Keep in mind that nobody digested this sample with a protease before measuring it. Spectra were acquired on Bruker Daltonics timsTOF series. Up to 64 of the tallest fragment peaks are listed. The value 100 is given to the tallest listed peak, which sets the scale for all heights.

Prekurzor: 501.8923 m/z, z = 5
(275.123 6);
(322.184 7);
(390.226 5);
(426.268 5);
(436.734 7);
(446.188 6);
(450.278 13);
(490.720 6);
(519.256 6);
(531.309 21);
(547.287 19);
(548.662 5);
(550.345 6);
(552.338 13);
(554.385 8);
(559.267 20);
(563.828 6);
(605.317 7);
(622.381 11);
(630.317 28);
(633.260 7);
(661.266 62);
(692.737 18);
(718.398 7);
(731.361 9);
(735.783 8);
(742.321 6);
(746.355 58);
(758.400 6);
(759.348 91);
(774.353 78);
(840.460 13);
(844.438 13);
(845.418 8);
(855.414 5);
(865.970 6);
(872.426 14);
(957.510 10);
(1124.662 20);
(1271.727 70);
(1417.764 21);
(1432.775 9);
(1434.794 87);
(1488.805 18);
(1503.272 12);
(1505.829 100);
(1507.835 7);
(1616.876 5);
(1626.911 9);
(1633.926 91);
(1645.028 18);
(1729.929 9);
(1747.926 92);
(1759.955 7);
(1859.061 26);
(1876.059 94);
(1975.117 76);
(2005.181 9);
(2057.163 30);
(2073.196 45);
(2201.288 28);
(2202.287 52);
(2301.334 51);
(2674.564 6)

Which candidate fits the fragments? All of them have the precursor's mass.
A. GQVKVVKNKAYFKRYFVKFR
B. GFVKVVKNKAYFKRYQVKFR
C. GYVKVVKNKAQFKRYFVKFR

Option B: GFVKVVKNKAYFKRYQVKFR. Count the b and y ions that match: 2 for A, 12 for B and 2 for C.

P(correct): 0.99
Explained peaks:
* 1505.829 = y11+
* 1876.059 = y14+
* 1633.926 = y12+
* 1434.794 = y10+
* 1975.117 = y15+
* 1271.727 = y9+
* 2202.287 = y17+
* 2301.334 = y18+
* 2057.163 = y16-NH3+
* 1859.061 = y14-NH3+
* 1417.764 = y10-NH3+
* 1124.662 = y8+
* 547.287 = internal RYQV
* 1488.805 = y11-NH3+
* 450.278 = y3+
* 840.460 = y6+
* 322.184 = y2+
* 865.970 = y13-NH3++
* 1616.876 = y12-NH3+